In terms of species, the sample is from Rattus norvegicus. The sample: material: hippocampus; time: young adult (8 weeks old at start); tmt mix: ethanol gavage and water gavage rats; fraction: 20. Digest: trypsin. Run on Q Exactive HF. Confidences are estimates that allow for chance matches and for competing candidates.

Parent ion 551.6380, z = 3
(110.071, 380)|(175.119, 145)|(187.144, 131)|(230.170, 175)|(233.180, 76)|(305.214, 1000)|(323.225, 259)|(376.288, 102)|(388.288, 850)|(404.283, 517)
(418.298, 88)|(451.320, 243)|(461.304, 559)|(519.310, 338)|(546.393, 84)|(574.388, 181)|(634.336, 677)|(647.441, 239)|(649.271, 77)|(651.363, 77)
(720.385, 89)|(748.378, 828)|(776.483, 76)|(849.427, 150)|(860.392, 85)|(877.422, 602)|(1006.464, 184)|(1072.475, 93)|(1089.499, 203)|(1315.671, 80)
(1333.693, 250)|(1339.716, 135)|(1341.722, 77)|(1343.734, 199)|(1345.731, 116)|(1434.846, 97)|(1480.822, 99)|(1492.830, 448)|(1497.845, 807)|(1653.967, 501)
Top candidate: [TMTpro]-VDDNEET[Dehydrated]IK[TMTpro] (prob. 0.80); else something unlisted (prob. 0.20)
Observed mass: 1651.892 Da
Peak annotations: 451.320: y1; 647.441: y3; 776.483: y4; 404.283: b1; 519.310: b2; 634.336: b3; 748.378: b4; 877.422: b5; 1006.464: b6; 1089.499: b7; 546.393: y2-H2O; 860.392: b5-NH3; 1072.475: b7-NH3; 376.288: a1; 720.385: a4; 849.427: a5; 305.214: cleaved tag